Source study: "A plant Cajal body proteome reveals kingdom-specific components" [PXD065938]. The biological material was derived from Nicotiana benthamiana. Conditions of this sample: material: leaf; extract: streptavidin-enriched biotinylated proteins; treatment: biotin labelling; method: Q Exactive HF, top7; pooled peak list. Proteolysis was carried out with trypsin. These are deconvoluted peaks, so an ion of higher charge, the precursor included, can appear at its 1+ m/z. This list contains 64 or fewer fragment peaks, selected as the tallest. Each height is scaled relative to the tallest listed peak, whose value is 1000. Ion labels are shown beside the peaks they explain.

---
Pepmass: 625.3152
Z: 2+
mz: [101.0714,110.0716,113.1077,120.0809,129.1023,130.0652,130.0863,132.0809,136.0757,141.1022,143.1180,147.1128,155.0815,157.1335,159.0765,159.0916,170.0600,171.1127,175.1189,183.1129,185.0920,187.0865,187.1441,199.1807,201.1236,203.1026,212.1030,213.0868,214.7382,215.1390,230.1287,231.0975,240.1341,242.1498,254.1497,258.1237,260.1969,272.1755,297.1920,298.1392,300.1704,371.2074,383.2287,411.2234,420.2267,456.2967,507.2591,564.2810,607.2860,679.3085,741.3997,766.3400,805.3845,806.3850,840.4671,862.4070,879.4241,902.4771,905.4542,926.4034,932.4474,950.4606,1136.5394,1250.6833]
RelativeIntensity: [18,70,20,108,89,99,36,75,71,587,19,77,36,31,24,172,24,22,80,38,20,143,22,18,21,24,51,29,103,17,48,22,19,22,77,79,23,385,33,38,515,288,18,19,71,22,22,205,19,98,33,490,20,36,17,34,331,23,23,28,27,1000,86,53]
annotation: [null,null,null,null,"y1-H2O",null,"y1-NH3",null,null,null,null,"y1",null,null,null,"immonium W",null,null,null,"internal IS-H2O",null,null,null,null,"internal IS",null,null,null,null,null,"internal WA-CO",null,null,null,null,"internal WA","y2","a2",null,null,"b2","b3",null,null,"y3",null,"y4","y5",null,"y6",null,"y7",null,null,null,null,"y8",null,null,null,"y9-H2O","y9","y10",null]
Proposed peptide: IWAISDGSC[Carbamidomethyl]LK (confidence 99%)
Modified residues: carbamidomethylation on C9; Theoretical neutral mass: 1248.6173 Da; Error: -1.1 ppm; Matched intensity: 64%; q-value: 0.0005; Order not shown by the fragments: none